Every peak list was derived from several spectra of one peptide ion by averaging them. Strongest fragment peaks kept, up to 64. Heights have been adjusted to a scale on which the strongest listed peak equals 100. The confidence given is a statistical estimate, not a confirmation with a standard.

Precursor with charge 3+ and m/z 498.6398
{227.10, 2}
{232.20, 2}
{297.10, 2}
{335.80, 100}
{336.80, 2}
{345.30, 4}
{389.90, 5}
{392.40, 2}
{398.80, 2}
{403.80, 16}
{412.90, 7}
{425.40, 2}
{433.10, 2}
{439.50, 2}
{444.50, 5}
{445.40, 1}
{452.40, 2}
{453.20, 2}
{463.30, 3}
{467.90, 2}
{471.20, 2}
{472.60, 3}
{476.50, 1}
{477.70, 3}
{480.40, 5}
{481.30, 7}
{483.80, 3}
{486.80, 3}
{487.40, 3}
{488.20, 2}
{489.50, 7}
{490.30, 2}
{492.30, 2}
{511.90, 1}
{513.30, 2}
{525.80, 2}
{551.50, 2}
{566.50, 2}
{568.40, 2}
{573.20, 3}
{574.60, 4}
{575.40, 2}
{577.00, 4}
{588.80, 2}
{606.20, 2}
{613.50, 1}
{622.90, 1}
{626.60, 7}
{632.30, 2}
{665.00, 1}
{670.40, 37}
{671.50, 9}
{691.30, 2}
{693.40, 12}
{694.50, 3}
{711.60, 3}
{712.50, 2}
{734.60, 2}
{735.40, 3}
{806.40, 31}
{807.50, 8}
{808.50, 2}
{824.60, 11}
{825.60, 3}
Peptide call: ELVQKLIPEVIGR
Confidence: very high
Alternatives: n/a
PTMs: none
Formula: C68H120N18O19
Bond coverage: 6 of 12
Residues whose order the peaks leave open: E1-L2, Q4-L6, P8-E9, I11-R13
Labelled peaks: y6++ at 335.80; y6 at 670.40; b7-H2O++ at 403.80; b6-H2O at 693.40; b7 at 824.60; y6 isotope at 671.50; b7++ at 412.90; y11++ at 626.60; y4 at 444.50; y10++ at 577.00; y3 at 345.30; b6 at 711.60; b7 isotope at 825.60; b6 isotope at 712.50; y4 isotope at 445.40

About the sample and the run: Derived from Schizosaccharomyces pombe. For these spectra the fragmentation method was CID. Fragment tolerance: 0.5 m/z.